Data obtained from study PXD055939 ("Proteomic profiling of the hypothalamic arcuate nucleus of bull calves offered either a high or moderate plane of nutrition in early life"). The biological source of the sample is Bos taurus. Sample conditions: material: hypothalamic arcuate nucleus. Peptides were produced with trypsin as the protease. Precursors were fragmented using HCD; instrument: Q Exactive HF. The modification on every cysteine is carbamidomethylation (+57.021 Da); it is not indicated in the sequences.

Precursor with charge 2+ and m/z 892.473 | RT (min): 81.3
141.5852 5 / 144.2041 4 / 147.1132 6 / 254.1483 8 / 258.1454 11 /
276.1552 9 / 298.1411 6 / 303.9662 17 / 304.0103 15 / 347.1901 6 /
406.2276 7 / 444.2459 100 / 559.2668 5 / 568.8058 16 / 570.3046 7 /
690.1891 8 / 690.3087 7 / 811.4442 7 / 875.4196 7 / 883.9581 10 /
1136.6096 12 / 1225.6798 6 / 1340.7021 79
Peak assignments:
147.1132  y1 +K
276.1552  y2 +E
347.1901  y3 +A
444.2459  y4 +P
559.2668  y5 +D
570.3046  b5
811.4442  b7 +IQ
1225.6798  b11
1340.7021  b12 +D
258.1454  y2-H2O
883.9581  precursor-NH3++
298.1411  PAE internal
Proposed sequence: NRDLAIQLGMLDPAEK 0.90
Mods: none; Elemental formula: C76H130N22O25S; Matched intensity: 70%; Bonds covered: 7 of 15; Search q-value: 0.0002; Precursor neutral mass: 1782.931 Da; Order not fixed by the main ion series: N1-A5, I6-Q7, L8-L11